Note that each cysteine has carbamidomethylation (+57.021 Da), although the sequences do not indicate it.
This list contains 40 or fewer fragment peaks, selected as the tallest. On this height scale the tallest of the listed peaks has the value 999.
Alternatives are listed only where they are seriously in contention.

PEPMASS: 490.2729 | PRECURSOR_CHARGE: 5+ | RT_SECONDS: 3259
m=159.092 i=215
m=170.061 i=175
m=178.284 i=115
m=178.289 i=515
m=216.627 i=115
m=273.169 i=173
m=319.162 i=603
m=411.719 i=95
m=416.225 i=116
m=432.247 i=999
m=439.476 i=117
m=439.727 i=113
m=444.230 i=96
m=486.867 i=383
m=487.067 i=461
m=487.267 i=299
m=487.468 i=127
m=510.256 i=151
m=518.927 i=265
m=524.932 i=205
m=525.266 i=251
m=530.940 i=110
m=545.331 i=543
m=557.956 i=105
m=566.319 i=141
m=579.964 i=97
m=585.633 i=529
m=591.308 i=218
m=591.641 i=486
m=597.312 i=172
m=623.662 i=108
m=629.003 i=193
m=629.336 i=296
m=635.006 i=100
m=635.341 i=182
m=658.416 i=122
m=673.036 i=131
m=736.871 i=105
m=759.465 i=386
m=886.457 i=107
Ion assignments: 319.162: y3 | 432.247: y4 | 216.627: y4++ | 545.331: y5 | 273.169: y5++ | 658.416: y6 | 759.465: y7 | 597.312: b16+++ | 635.006: b17+++ | 886.457: b16-H2O++ | 486.867: p-NH3^5 | 159.092: immonium W | 487.067: p-NH3^5 iso1 | 487.267: p-NH3^5 iso2 | 487.468: p-NH3^5 iso3 | 635.341: b17+++ iso1
Best hit: WGASDVHFVRPVHTVTLLLGDK [60%] or something unlisted [40%]

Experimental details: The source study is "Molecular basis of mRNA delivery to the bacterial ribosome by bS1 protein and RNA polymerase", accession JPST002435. The origin of the sample is Escherichia coli. Recorded for this sample: fraction: peptide SEC fraction 7. Protease for the digest: trypsin. Setup: Orbitrap Fusion Lumos, HCD.